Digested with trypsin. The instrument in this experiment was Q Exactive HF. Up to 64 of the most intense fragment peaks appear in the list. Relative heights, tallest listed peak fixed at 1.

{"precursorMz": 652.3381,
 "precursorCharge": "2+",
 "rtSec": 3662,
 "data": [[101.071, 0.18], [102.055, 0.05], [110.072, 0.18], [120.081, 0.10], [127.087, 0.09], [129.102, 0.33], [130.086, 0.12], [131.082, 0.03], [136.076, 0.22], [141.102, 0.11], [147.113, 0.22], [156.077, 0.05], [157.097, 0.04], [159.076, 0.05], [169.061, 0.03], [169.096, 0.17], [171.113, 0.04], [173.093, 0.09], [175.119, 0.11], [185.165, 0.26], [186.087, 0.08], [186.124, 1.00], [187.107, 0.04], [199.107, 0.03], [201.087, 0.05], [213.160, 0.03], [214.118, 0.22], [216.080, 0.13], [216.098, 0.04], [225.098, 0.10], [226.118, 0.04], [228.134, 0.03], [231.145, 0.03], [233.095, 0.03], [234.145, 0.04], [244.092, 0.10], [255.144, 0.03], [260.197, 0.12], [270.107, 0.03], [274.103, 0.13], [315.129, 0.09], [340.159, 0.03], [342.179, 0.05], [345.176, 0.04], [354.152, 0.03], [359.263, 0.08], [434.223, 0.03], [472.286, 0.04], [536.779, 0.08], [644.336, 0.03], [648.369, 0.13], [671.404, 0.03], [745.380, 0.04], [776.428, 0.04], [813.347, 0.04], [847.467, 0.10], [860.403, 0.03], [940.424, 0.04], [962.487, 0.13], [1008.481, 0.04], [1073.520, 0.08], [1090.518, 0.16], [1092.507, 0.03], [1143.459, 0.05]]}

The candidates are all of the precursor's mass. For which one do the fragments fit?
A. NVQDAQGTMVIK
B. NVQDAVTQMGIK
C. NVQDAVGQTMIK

NVQDAQGTMVIK, labeled A.

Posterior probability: 99%
Annotation: {"147.11": "y1", "260.20": "y2", "359.26": "y3", "648.37": "y6", "776.43": "y7", "847.47": "y8", "962.49": "y9", "214.12": "b2", "342.18": "b3", "129.10": "y1-H2O", "130.09": "y1-NH3", "1073.52": "y10-NH3", "536.78": "y10-H2O 2+", "186.12": "a2", "315.13": "internal QDA", "101.07": "Q immonium"}